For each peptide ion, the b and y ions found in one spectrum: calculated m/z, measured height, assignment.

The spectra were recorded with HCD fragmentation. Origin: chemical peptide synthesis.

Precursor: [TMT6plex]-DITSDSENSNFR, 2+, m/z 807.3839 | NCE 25
> 175.119: 250 "y1"
> 322.187: 80 "y2"
> 345.197: 710 "b1"
> 436.230: 40 "y3"
> 458.281: 450 "b2"
> 523.262: 70 "y4"
> 559.329: 200 "b3"
> 637.305: 290 "y5"
> 646.361: 80 "b4"
> 761.388: 1000 "b5"
> 766.348: 30 "y6"
> 848.420: 70 "b6"
> 853.380: 780 "y7"
> 968.407: 40 "y8"
> 977.462: 140 "b7"
> 1055.439: 80 "y9"
> 1091.505: 40 "b8"
> 1156.487: 90 "y10"
> 1178.537: 30 "b9"
> 1292.580: 30 "b10"

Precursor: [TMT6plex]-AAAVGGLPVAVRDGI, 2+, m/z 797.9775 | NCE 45
> 132.102: 20 "y1"
> 189.123: 20 "y2"
> 301.207: 900 "b1"
> 304.150: 20 "y3"
> 372.244: 1000 "b2"
> 443.282: 950 "b3"
> 460.251: 110 "y4"
> 542.350: 280 "b4"
> 559.320: 70 "y5"
> 599.371: 230 "b5"
> 612.359: 10 "y13++"
> 630.357: 80 "y6"
> 646.406: 10 "b12++"
> 656.393: 960 "b6"
> 703.919: 20 "b13++"
> 729.425: 20 "y7"
> 732.430: 10 "b14++"
> 769.477: 590 "b7"
> 826.478: 160 "y8"
> 939.562: 20 "y9"
> 965.598: 30 "b9"
> 996.584: 30 "y10"
> 1053.605: 130 "y11"
> 1152.674: 70 "y12"
> 1223.711: 50 "y13"
> 1294.748: 50 "y14"

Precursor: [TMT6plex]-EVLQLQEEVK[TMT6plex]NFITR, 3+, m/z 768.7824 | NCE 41
> 175.119: 510 "y1"
> 276.167: 100 "y2"
> 359.213: 850 "b1"
> 389.251: 90 "y3"
> 458.281: 840 "b2"
> 504.314: 40 "y6++"
> 536.319: 120 "y4"
> 553.848: 140 "y7++"
> 571.365: 810 "b3"
> 618.369: 150 "y8++"
> 650.362: 150 "y5"
> 682.890: 70 "y9++"
> 699.424: 1000 "b4"
> 746.920: 80 "y10++"
> 803.462: 120 "y11++"
> 812.508: 350 "b5"
> 827.993: 80 "b10++"
> 867.491: 90 "y12++"
> 885.014: 150 "b11++"
> 924.033: 150 "y13++"
> 940.567: 150 "b6"
> 958.548: 90 "b12++"
> 973.567: 100 "y14++"
> 1007.620: 120 "y6"
> 1065.614: 140 "b14++"
> 1069.609: 80 "b7"
> 1106.688: 120 "y7"
> 1198.652: 130 "b8"
> 1235.731: 90 "y8"
> 1297.720: 60 "b9"
> 1364.774: 170 "y9"
> 1492.832: 140 "y10"
> 1605.916: 100 "y11"
> 1733.975: 30 "y12"

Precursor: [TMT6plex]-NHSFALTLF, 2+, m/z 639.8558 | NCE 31
> 166.086: 45 "y1"
> 279.170: 90 "y2"
> 358.190: 269 "b4++"
> 393.708: 1000 "b5++"
> 450.250: 269 "b6++"
> 481.272: 75 "b2"
> 500.774: 224 "b7++"
> 557.316: 45 "b8++"
> 568.304: 104 "b3"
> 715.372: 119 "b4"
> 786.410: 343 "b5"
> 899.494: 209 "b6"
> 1000.541: 90 "b7"

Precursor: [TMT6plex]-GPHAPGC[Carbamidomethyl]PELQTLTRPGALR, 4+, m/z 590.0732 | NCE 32
> 175.119: 84 "y1"
> 261.155: 937 "b3++"
> 287.192: 63 "b1"
> 296.674: 358 "b4++"
> 345.200: 21 "b5++"
> 373.711: 95 "b6++"
> 384.244: 84 "b2"
> 442.277: 11 "y8++"
> 453.726: 168 "b7++"
> 484.616: 147 "y13+++"
> 492.801: 32 "y9++"
> 513.314: 63 "y5"
> 521.303: 453 "b3"
> 537.959: 105 "y14+++"
> 556.830: 63 "y10++"
> 566.774: 42 "b9++"
> 589.317: 1000 "y16+++"
> 592.340: 748 "b4"
> 612.996: 147 "y17+++"
> 613.372: 211 "y11++"
> 623.316: 21 "b10++"
> 677.894: 84 "y12++"
> 687.345: 11 "b11++"
> 726.420: 1000 "y13++"
> 746.415: 11 "b6"
> 806.435: 105 "y14++"
> 834.946: 274 "y15++"
> 883.473: 463 "y16++"
> 906.445: 21 "b7"
> 918.991: 32 "y17++"

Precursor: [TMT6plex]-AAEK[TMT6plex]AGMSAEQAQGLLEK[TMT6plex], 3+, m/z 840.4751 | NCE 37
> 301.207: 250 "b1"
> 372.244: 150 "b2"
> 376.276: 970 "y1"
> 429.776: 130 "b4++"
> 465.295: 110 "b5++"
> 493.805: 240 "b6++"
> 494.305: 110 "y7++"
> 501.287: 190 "b3"
> 505.318: 790 "y2"
> 559.326: 310 "b7++"
> 602.842: 450 "b8++"
> 618.402: 700 "y3"
> 638.360: 370 "b9++"
> 702.881: 830 "b10++"
> 731.486: 210 "y4"
> 766.911: 1000 "b11++"
> 767.411: 650 "y12++"
> 788.508: 700 "y5"
> 802.429: 390 "b12++"
> 866.459: 260 "b13++"
> 894.969: 280 "b14++"
> 916.567: 240 "y6"
> 929.582: 60 "b5"
> 951.511: 80 "b15++"
> 986.604: 70 "b6"
> 987.604: 230 "y7"
> 1008.053: 20 "b16++"
> 1010.069: 20 "y15++"
> 1072.575: 30 "b17++"
> 1074.590: 10 "y16++"
> 1110.109: 20 "y17++"
> 1115.662: 70 "y8"
> 1117.644: 60 "b7"
> 1204.676: 40 "b8"
> 1244.705: 30 "y9"
> 1275.713: 30 "b9"
> 1315.742: 20 "y10"
> 1402.774: 30 "y11"
> 1404.756: 60 "b10"
> 1532.814: 20 "b11"
> 1533.814: 30 "y12"
> 1590.836: 20 "y13"